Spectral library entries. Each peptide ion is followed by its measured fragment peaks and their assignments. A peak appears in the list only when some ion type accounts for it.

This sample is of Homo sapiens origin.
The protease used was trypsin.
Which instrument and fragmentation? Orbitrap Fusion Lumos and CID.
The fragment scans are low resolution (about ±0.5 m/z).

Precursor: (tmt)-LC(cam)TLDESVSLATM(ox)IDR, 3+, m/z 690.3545
1216.71/12 "b9-H2O"
1147.71/12 "b8"
1030.54/19 "b7-H2O"
961.54/8 "b6"
922.56/40 "y8"
904.51/12 "y8-H2O"
835.47/17 "y7"
832.57/8 "b5"
817.48/7 "y7-H2O"
760.90/31 "b12 2+"
723.47/40 "y6 M+1"
722.44/69 "y6"
718.51/9 "b4 M+1"
717.51/15 "b4"
710.29/53 "b11 2+"
705.45/11 "y6-H2O M+1"
704.44/20 "y6-H2O"
665.40/37 "b10-H2O 2+"
652.35/32 "y5 M+1"
651.39/71 "y5"
617.83/20 "b9 2+"
576.47/9 "a3"
574.59/25 "b8 2+"
565.66/100 "b8-H2O 2+"
550.35/25 "y4"
462.00/8 "y8 2+"
403.29/23 "y3"
290.21/19 "y2"
Probability: 0.99